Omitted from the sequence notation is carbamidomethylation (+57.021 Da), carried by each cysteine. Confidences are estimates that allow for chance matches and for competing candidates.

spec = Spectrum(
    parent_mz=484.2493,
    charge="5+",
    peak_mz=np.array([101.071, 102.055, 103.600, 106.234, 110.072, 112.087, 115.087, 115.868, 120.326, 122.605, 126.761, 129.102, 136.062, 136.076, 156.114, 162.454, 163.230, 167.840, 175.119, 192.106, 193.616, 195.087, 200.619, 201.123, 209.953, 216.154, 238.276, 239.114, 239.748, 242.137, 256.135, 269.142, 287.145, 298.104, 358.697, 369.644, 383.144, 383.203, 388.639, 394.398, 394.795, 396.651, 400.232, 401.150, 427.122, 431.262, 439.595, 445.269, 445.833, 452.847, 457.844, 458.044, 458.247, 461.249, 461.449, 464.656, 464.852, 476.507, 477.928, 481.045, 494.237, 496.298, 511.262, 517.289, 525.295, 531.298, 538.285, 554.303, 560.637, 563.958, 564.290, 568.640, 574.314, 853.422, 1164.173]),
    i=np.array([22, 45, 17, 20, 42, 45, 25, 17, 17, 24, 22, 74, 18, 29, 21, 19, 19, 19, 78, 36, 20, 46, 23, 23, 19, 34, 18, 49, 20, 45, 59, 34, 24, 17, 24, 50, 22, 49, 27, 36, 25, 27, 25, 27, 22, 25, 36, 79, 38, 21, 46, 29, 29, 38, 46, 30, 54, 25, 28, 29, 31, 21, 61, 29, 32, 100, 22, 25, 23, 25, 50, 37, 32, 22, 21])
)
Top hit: no reliable match

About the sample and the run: The sample was obtained from Homo sapiens. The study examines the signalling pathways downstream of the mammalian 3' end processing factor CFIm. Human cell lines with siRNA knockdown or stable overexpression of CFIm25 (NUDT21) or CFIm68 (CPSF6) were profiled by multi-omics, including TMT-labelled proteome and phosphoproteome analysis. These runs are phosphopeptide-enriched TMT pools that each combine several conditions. Experimental condition: material: cultured cells (cell line). What were the spectra measured on? Q Exactive HF.